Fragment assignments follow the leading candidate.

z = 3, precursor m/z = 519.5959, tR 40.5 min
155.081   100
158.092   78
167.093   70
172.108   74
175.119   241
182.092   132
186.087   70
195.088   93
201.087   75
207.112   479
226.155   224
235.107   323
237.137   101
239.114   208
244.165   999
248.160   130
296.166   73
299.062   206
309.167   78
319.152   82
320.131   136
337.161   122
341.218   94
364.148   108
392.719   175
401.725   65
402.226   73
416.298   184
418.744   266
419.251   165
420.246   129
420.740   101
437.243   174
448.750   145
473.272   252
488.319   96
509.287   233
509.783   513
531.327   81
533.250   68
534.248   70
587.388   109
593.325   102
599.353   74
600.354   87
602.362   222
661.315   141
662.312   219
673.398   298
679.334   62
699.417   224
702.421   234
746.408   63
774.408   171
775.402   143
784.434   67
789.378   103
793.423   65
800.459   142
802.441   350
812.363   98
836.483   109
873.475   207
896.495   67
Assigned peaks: y5^2 at 237.14, y2 at 248.16, y5 at 473.27, b9-NH3^2 at 534.25, y8 at 789.38
Candidates, best first:
1. M(+15.99)KLHELSDNPGATK	possible
Probably co-isolated: AAGHDVVLTR, 2+, precursor 519.79. Ions: y1 at 175.12, b4 at 337.16, y4 at 488.32, y5 at 587.39, y8 at 896.50

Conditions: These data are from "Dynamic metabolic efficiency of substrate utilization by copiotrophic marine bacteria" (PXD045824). Species in the dataset: Alteromonas macleodii and Ruegeria pomeroyi DSS-3. Sample details: strain: DSS-3; material: cells; medium: acetate. Proteolysis: trypsin. Instrument = Orbitrap Fusion.